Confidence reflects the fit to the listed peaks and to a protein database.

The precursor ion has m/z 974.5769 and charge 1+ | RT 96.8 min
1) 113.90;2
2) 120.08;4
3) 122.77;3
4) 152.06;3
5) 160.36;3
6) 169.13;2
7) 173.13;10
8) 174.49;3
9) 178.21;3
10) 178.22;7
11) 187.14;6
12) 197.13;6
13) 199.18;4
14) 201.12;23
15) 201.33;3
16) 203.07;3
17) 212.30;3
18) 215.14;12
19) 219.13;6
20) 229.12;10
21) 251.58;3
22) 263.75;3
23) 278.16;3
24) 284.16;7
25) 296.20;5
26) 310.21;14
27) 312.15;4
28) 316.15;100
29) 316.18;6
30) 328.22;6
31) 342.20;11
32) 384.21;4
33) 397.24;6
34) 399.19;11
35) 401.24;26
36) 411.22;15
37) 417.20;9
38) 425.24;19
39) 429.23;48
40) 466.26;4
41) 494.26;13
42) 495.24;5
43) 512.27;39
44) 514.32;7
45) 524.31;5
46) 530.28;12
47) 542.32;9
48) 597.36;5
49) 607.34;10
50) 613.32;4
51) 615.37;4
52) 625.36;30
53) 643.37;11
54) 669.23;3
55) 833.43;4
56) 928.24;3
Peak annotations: y2 at 219.13 | b2 at 201.12 | b3 at 316.15 | b4 at 429.23 | b5 at 542.32 | b6 at 643.37 | b4-H2O at 411.22 | b5-H2O at 524.31 | b6-H2O at 625.36 | a2 at 173.13 | a4 at 401.24 | a5 at 514.32 | a6 at 615.37 | internal-IT-CO at 187.14 | internal-IT-H2O at 197.13 | internal-IT at 215.14 | internal-LD at 229.12 | internal-IIT-H2O at 310.21 | internal-TIT at 316.18 | internal-IIT at 328.22 | internal-LDI at 342.20
Proposed sequence: SLDIITITV
Confidence: 99%
Mods: none
Elemental formula: C44H79N9O15
Explained intensity: 63%
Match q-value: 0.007
Protein: Polyamine-transporting ATPase 13A3 (ATP13A3, Q9H7F0)
Taxon: Homo sapiens
Neutral mass: 973.570 Da

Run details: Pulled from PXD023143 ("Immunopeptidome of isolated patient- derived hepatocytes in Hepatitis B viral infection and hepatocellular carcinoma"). The analysed material came from Homo sapiens. Experimental condition: extract: HLA-I bound peptides (immunoprecipitation). There was no protease digestion in this experiment. Measured on Orbitrap Fusion Lumos (HCD).